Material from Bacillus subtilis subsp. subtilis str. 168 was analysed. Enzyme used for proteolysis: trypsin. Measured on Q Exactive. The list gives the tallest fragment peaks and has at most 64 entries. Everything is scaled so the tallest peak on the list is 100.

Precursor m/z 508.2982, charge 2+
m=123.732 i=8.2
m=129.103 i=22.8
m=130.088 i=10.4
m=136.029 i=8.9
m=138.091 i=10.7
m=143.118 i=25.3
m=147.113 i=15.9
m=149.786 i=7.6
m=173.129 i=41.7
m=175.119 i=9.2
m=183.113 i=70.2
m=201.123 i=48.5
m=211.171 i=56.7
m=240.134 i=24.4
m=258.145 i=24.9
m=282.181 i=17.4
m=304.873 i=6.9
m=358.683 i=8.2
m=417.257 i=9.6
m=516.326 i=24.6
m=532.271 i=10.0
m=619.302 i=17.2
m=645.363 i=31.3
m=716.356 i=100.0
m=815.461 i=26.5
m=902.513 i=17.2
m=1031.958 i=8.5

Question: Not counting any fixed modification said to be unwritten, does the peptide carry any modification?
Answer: No, nothing to report.

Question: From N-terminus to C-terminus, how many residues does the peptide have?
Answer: 9 residues.

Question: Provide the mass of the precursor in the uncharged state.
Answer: The m/z less the proton mass (1.00728), all multiplied by 2, is 1014.582 Da.

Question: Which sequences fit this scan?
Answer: LSGIEVNRK
P(correct): 0.99

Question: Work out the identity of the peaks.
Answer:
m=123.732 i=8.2 [?]
m=129.103 i=22.8 [y1-H2O]
m=130.088 i=10.4 [y1-NH3]
m=136.029 i=8.9 [?]
m=138.091 i=10.7 [?]
m=143.118 i=25.3 [?]
m=147.113 i=15.9 [y1]
m=149.786 i=7.6 [?]
m=173.129 i=41.7 [a2]
m=175.119 i=9.2 [?]
m=183.113 i=70.2 [b2-H2O]
m=201.123 i=48.5 [b2]
m=211.171 i=56.7 [?]
m=240.134 i=24.4 [b3-H2O]
m=258.145 i=24.9 [b3]
m=282.181 i=17.4 [?]
m=304.873 i=6.9 [?]
m=358.683 i=8.2 [?]
m=417.257 i=9.6 [y3]
m=516.326 i=24.6 [y4]
m=532.271 i=10.0 [?]
m=619.302 i=17.2 [?]
m=645.363 i=31.3 [y5]
m=716.356 i=100.0 [?]
m=815.461 i=26.5 [?]
m=902.513 i=17.2 [y8]
m=1031.958 i=8.5 [?]